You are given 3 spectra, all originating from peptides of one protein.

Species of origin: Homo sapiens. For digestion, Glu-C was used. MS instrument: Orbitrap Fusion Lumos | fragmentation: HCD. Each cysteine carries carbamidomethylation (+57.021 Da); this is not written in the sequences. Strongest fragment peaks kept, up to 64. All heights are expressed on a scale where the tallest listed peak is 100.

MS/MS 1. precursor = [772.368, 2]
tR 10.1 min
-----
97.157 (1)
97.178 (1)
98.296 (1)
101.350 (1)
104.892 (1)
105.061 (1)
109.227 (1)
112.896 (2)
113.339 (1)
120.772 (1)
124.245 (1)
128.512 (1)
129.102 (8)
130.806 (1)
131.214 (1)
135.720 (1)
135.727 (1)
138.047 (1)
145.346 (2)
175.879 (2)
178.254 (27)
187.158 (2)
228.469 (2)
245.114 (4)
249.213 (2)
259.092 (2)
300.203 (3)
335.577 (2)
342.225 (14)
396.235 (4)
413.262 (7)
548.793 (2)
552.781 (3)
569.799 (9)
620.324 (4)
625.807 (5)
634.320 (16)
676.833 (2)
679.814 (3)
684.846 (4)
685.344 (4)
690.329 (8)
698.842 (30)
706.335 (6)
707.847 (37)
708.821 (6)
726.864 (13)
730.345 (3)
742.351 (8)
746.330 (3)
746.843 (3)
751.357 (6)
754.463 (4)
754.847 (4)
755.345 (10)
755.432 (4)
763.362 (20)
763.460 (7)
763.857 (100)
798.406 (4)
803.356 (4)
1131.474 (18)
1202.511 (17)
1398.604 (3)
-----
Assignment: KGRAPCAGPSREEE, 99%
Peaks accounted for:
  746.330 y6
  803.356 y7
  1131.474 y10
  1202.511 y11
  679.814 y12++
  342.225 b3
  413.262 b4
  798.406 b8
  569.799 b11++
  634.320 b12++
  698.842 b13++
  259.092 y2-H2O
  1398.604 y13-NH3
  396.235 b4-NH3
  625.807 b12-NH3++
  690.329 b13-NH3++
  763.362 p-H2O++
  763.857 p-NH3++

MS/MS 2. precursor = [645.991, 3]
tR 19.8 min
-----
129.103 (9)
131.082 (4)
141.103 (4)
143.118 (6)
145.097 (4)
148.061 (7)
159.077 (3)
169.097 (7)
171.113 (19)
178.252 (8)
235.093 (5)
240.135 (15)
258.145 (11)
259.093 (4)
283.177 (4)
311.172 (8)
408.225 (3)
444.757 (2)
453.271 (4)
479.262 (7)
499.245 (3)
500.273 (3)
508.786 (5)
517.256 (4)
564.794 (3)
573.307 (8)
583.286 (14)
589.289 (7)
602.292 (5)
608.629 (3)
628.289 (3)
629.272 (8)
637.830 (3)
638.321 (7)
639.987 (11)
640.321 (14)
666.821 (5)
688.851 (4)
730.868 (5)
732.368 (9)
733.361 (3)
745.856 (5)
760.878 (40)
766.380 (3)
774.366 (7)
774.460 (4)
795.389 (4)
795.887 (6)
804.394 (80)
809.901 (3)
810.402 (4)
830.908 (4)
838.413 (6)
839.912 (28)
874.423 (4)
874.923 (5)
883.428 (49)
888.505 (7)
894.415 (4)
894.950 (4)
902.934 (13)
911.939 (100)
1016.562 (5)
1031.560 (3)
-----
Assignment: LGSASGSVGRVAMSREDKE, 99%
Peaks accounted for:
  148.061 y1
  688.851 y12++
  732.368 y13++
  760.878 y14++
  804.394 y15++
  839.912 y16++
  883.428 y17++
  589.289 y17+++
  911.939 y18++
  171.113 b2
  258.145 b3
  830.908 b17++
  894.950 b18++
  602.292 y10-NH3++
  795.389 y15-H2O++
  795.887 y15-NH3++
  874.423 y17-H2O++
  874.923 y17-NH3++
  902.934 y18-H2O++
  240.135 b3-H2O
  311.172 b4-H2O
  143.118 a2
  639.987 p-H2O+++
  131.082 internal SA-CO
  159.077 internal SA
  640.321 p-H2O+++ isotope

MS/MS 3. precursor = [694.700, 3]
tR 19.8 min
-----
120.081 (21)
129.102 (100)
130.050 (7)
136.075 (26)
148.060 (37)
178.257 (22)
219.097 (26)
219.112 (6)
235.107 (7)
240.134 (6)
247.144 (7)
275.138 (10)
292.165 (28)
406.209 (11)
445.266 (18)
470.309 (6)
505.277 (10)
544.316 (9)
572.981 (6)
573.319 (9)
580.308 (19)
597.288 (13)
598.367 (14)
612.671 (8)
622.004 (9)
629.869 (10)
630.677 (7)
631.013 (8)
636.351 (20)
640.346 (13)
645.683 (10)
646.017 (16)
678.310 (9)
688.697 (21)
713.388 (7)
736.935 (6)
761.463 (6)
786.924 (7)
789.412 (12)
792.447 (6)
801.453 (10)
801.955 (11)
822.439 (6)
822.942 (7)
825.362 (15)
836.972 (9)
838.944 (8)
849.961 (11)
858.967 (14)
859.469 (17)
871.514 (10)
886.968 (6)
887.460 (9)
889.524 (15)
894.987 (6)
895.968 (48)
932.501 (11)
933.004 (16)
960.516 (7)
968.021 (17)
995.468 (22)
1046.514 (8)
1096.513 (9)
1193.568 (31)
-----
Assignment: YKNVKKQPTGLSKEDFAE, 99%
Peaks accounted for:
  148.060 y1
  219.097 y2
  825.362 y7
  995.468 y9
  1096.513 y10
  1193.568 y11
  597.288 y11++
  789.412 y14++
  838.944 y15++
  895.968 y16++
  640.346 y17+++
  292.165 b2
  406.209 b3
  505.277 b4
  761.463 b6
  889.524 b7
  445.266 b7++
  544.316 b9++
  736.935 b13++
  801.453 b14++
  858.967 b15++
  932.501 b16++
  968.021 b17++
  130.050 y1-H2O
  886.968 y16-H2O++
  887.460 y16-NH3++
  275.138 b2-NH3
  871.514 b7-H2O
  792.447 b14-H2O++
  849.961 b15-H2O++
  688.697 p-H2O+++
  219.112 internal FA
  470.309 internal KNVK
  120.081 imm F
  136.075 imm Y
  801.955 b14++ isotope
  859.469 b15++ isotope
  933.004 b16++ isotope

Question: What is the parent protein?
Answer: Multiple myeloma tumor-associated protein 2 (MMTAG2, Q9BU76).

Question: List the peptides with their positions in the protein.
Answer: KGRAPCAGPSREEE (53-66), YKNVKKQPTGLSKEDFAE (84-101), LGSASGSVGRVAMSREDKE (121-139).

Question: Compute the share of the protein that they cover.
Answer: 51 of the 263 residues, or 19%.